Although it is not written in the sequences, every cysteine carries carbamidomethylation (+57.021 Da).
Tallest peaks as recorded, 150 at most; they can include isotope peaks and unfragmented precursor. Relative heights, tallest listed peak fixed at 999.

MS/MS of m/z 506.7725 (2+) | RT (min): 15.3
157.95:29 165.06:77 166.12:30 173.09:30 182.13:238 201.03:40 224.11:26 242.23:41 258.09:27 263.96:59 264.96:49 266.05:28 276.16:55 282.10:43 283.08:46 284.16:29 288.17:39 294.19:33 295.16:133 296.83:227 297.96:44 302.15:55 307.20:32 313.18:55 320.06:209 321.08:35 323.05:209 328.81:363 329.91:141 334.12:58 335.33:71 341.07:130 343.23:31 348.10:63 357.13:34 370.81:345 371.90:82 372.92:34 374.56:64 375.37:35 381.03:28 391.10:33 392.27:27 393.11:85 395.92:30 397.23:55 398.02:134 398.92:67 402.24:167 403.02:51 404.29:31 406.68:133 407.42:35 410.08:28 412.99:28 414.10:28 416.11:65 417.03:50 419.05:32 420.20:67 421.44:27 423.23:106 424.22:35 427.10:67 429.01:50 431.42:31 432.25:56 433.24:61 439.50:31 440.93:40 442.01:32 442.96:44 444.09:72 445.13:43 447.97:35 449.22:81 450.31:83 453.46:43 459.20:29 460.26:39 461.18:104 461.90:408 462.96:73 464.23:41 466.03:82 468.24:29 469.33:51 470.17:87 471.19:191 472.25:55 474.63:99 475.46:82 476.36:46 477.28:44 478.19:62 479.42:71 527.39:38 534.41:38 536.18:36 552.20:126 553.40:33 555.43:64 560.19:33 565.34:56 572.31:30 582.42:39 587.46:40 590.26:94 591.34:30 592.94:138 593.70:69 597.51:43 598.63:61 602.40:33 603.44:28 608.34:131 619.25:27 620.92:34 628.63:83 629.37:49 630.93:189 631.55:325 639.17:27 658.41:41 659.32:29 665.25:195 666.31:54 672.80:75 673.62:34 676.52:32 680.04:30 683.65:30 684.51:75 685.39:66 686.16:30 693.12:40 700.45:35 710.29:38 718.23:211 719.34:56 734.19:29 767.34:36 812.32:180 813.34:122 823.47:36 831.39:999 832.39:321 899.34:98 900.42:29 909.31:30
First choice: ISM[+15.9949]LEKIY
Estimated probability: 0.99
PTMs: oxidation on M3
Theoretical neutral mass: 1011.5311 Da
Precursor mass error: -0.6 ppm
Bonds covered: 7 of 7
Taxon: Homo sapiens
Precursor neutral mass: 1011.530 Da
Order taken from the database: none
Explained peaks: 173.09 a(2), 182.13 y(1), 201.03 b(2), 295.16 y(2), 320.06 a(3), 348.10 b(3), 406.68 y(6)++, 423.23 y(3), 424.22 y(3) isotope, 450.31 y(7)++, 461.18 b(4), 552.20 y(4), 590.26 b(5), 591.34 b(5) isotope, 665.25 y(5), 666.31 y(5) isotope, 718.23 b(6), 719.34 b(6) isotope, 812.32 y(6), 831.39 b(7), 832.39 b(7) isotope, 899.34 y(7), 900.42 y(7) isotope

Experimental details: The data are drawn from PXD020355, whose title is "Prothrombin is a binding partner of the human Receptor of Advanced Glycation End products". Biological source: Homo sapiens. Experimental condition: material: plasma; extract: pull-down eluate, SDS-PAGE gel band, trypsin and chymotrypsin in-gel digest; fraction: gel spot 28. The enzyme used for digestion was chymotrypsin. The instrument was LTQ Orbitrap, and the fragmentation method was CID. The fragment scans are low resolution (about ±0.5 m/z).